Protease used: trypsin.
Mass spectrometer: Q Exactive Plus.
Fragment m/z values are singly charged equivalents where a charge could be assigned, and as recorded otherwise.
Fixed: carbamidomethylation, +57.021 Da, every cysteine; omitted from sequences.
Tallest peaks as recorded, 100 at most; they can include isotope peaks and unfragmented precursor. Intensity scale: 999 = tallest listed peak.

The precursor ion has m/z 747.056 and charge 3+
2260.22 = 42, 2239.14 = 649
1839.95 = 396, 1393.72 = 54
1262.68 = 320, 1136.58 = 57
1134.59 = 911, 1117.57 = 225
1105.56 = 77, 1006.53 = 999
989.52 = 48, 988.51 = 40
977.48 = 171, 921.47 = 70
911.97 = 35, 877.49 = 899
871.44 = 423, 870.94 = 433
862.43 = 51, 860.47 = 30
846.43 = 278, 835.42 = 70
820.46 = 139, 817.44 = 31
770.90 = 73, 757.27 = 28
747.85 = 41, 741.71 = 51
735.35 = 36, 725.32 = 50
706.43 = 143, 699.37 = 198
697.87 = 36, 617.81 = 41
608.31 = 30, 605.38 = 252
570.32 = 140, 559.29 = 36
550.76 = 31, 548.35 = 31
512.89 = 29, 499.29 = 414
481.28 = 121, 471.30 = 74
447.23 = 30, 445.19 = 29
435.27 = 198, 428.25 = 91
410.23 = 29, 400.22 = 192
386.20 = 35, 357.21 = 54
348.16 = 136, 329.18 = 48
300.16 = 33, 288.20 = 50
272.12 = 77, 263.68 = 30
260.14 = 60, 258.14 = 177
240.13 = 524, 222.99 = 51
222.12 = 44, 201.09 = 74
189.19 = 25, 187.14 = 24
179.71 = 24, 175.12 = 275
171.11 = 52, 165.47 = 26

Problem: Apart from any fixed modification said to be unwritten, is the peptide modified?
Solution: No, none to report.

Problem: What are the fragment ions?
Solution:
  175.12 y1+ +R
  288.20 y2+ +L
  435.27 y3+ +F
  548.35 y4+ +L
  605.38 y5+ +G
  706.43 y6+ +T
  820.46 y7+ +N
  877.49 y8+ +G
  1006.53 y9+ +E
  1134.59 y10+ +Q
  1262.68 y11+ +K
  1393.72 y12+ +M
  770.90 y13++ +F
  835.42 y14++ +E
  870.94 y15++ +A
  1839.95 y16+ +V
  272.12 b3+ +AAE
  400.22 b4+ +K
  499.29 b5+ +V
  570.32 b6+ +A
  699.37 b7+ +E
  846.43 b8+ +F
  977.48 b9+ +M
  1105.56 b10+ +K
  860.47 y8-NH3+
  988.51 y9-H2O+
  989.52 y9-NH3+
  1117.57 y10-NH3+
  559.29 y10-NH3++
  862.43 y15-NH3++
  911.97 y16-NH3++
  481.28 b5-H2O+
  608.31 b11-H2O++
  471.30 a5+
  2239.14 prec+
  171.11 internal-VA
  201.09 internal-AE
  240.13 internal-EK-H2O
  258.14 internal-EK
  260.14 internal-MK
  300.16 internal-VAE
  329.18 internal-AEK
  348.16 internal-AEF
  357.21 internal-EKV
  386.20 internal-KQE
  428.25 internal-AEKV
  447.23 internal-VAEF
  871.44 y15++ isotope

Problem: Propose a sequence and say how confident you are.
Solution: {"AAEKVAEFMKQEGNTGLFLR": "high, 99%"}

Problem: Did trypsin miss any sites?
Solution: Missed cleavage count: 2; located after K4 and K10.

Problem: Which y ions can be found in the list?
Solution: y1, y2, y3, y4, y5, y6, y7, y8, y9, y10, y11, y12, y13, y14, y15 and y16.